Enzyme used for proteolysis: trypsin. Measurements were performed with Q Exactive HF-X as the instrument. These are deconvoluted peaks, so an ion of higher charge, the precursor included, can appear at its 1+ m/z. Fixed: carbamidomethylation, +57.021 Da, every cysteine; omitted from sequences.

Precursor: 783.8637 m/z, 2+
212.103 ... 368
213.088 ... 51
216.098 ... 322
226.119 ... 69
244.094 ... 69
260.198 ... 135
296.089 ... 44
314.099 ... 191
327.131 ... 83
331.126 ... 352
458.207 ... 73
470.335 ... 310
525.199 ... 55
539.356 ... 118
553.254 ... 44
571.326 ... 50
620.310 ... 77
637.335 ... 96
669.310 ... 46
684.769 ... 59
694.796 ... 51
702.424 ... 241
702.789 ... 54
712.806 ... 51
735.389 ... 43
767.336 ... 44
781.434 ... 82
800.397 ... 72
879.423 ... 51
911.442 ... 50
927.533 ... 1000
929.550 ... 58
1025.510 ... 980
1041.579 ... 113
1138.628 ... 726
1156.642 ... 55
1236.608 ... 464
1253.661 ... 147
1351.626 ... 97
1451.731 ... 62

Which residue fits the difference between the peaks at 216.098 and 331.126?
The peaks are 115.028 apart, matching aspartate (D) with residue mass 115.027.

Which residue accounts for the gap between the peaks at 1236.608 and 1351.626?
Spacing 115.018 -> aspartate (D), residue mass 115.027.

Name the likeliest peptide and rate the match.
SQDPNPQYS[+79.9663]PIIK
Conf.: 0.99

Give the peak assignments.
260.198: y2, 470.335: y4, 637.335: y5, 800.397: y6, 1025.510: y8, 1236.608: y10, 1351.626: y11, 216.098: b2, 331.126: b3, 767.336: b7, 539.356: y5-H3PO4, 620.310: y5-NH3, 702.424: y6-H3PO4, 927.533: y8-H3PO4, 1041.579: y9-H3PO4, 1138.628: y10-H3PO4, 1253.661: y11-H3PO4, 314.099: b3-NH3, 525.199: b5-NH3, 212.103: internal PN, 213.088: internal DP, 226.119: internal PQ, 244.094: internal QD, 327.131: internal DPN

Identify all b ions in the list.
b2, b3 and b7.